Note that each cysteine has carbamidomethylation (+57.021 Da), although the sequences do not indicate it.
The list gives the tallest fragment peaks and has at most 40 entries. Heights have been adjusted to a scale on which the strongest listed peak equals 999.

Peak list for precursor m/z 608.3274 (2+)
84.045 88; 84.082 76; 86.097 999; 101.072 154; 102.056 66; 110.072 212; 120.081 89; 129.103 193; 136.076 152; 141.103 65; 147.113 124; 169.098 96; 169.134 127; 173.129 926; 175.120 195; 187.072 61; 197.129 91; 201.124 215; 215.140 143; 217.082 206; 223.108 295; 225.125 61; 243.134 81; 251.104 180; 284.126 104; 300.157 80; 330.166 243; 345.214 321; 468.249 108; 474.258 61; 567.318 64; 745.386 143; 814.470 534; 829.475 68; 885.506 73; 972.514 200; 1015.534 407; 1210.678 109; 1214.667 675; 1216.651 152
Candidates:
1. TVGEELLEPTK (prob. 0.99)
Mass error: +0.7 ppm | Matched intensity: 43% | Bond coverage: 5 of 10 | Protein match: Phosphoribosylformylglycinamidine cyclo-ligase (purM, A0ABY3Z876) | Species: Streptomyces rimosus | Neutral mass: 1214.640 Da | Order not fixed by the main ion series: T1-V2, G3-E4, E5-L7, P9-T10
Peak identities: L/I immonium = 86.10, a2 = 173.13, y9 = 1015.53, y3 = 345.21, b2 = 201.12, y1-H2O = 129.10, y1 = 147.11, E-H2O immonium = 84.05, K-NH3 immonium = 84.08, y7 = 829.48, E immonium = 102.06, y4 = 474.26

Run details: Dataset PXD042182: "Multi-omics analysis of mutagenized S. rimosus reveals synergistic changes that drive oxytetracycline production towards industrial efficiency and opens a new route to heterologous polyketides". The material is from Streptomyces rimosus subsp. rimosus. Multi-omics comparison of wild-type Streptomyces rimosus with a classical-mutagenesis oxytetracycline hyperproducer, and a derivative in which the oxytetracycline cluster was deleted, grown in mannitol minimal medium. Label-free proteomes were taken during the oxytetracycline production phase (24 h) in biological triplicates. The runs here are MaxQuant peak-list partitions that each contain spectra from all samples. Digest: trypsin. Spectrometer: Q Exactive HF. Peaks come from MaxQuant's processed lists, in which most multiply charged fragments are given as 1+.